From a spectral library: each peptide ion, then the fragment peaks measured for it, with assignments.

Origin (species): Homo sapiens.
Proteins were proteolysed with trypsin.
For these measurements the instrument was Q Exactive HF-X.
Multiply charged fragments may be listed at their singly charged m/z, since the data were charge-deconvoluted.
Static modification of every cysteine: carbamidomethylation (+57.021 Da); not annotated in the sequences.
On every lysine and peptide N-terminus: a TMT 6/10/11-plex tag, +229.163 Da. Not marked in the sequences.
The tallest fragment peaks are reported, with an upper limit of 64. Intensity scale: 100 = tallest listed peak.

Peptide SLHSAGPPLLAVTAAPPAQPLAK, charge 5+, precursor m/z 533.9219
101.071	12	imm(Q)
110.072	7	imm(H)
136.076	7	?
141.103	6	int. AP-CO
169.098	9	int. AP
173.093	5	int. TA
175.119	6	?
183.113	5	?
183.150	12	int. PL-CO
195.113	8	int. PP
211.145	6	int. PL
230.171	24	cleaved tag
254.151	9	?
266.151	19	int. APP
279.207	6	?
283.177	9	?
297.157	14	int. PAQ
338.711	5	?
339.213	14	?
366.214	5	?
376.277	40	y1
394.210	26	int. PPAQ
430.288	6	b2
447.314	55	y2
475.346	5	?
525.299	6	?
539.350	5	a3
560.398	17	y3
567.347	14	b3
639.343	13	?
649.425	7	?
654.379	13	b4
657.452	68	y4
686.442	11	?
707.404	6	b5-H2O
725.417	7	b5
752.428	8	?
764.427	6	b6-H2O
782.438	75	b6
809.449	21	?
812.489	5	?
879.491	51	b7
883.526	11	?
911.521	20	?
922.536	10	?
930.587	8	?
940.548	8	?
948.549	10	a8
968.543	56	?
976.544	40	b8
982.676	13	?
993.570	11	?
1039.616	22	?
1050.654	37	y8
1061.634	50	a9
1067.732	100	?
1089.628	96	b9
1174.719	10	a10
1202.713	58	b10
1273.750	42	b11
1455.856	14	b13-H2O
1537.958	9	?
1583.017	11	?
1600.911	18	?
Posterior probability: 99%